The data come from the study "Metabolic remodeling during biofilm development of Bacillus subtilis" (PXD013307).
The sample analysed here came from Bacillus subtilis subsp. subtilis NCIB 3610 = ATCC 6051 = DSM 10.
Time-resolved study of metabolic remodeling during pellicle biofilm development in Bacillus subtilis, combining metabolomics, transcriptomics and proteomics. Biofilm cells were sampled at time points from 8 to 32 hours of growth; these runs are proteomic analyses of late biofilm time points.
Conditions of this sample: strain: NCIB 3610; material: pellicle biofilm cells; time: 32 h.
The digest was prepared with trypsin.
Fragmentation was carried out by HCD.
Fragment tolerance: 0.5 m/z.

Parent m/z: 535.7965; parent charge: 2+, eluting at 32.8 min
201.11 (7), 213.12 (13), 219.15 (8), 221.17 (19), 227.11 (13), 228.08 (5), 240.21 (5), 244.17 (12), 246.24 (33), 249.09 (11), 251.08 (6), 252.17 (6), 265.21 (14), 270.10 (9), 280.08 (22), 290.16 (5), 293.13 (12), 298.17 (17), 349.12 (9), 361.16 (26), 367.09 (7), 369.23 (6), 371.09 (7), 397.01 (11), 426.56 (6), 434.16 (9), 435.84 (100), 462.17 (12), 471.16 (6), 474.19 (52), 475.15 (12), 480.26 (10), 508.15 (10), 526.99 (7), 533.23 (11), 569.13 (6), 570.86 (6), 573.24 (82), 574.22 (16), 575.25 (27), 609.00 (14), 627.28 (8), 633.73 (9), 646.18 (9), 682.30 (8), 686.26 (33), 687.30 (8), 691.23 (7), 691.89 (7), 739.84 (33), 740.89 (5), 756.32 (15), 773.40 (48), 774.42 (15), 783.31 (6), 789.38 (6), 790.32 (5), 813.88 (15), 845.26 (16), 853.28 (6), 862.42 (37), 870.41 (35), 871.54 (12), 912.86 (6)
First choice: EAPSIVIADR
Estimated probability: 99%
Modified residues: none; Chemical formula: C46H79N13O16; Calculated monoisotopic mass: 1069.5768 Da; Precursor mass error: +1.6 ppm; Explained intensity: 54%; Bonds covered: 8 of 9; Species: Bacillus subtilis
Assignments: 201.11 b2 | 270.10 a3 | 280.08 b3-H2O | 290.16 y2 | 298.17 b3 | 361.16 y3 | 367.09 b4-H2O | 435.84 y8++ | 471.16 y9++ | 474.19 y4 | 475.15 y4 iso1 | 480.26 b5-H2O | 573.24 y5 | 574.22 y5 iso1 | 682.30 a7 | 686.26 y6 | 687.30 y6 iso1 | 756.32 y7-NH3 | 773.40 y7 | 774.42 y7 iso1 | 870.41 y8 | 871.54 y8 iso1